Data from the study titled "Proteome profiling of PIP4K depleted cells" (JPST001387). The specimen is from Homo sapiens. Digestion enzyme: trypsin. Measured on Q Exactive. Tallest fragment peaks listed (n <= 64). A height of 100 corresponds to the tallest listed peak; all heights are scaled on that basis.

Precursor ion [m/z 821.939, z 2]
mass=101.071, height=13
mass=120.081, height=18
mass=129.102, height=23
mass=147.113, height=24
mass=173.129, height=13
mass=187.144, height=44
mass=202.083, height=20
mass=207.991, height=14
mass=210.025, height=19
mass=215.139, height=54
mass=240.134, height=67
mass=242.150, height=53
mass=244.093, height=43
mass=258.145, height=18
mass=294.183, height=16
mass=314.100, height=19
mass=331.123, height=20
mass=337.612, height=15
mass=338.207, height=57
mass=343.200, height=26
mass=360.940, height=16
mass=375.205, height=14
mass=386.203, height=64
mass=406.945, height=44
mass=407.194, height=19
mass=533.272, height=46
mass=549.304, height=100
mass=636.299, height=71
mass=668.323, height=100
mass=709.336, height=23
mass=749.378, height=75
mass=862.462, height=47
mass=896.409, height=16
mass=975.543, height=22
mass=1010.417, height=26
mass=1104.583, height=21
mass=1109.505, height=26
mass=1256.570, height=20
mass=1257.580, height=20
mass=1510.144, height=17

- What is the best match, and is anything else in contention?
  * [Gln->pyro-Glu]-QLLSNELLLTQMEK (99%)

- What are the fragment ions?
  - y1, 147.113
- y3, 407.194
- y5, 636.299
- y6, 749.378
- y7, 862.462
- y8, 975.543
- y9, 1104.583
- b3, 338.207
- b6, 668.323
- y1-H2O, 129.102
- y2-H2O, 258.145
- int. SNE, 331.123
- immonium Q, 101.071

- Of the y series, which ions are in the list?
  y1, y3, y5, y6, y7, y8 and y9.

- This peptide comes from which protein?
  Exportin-5 (XPO5, Q9HAV4), residues 632 to 645.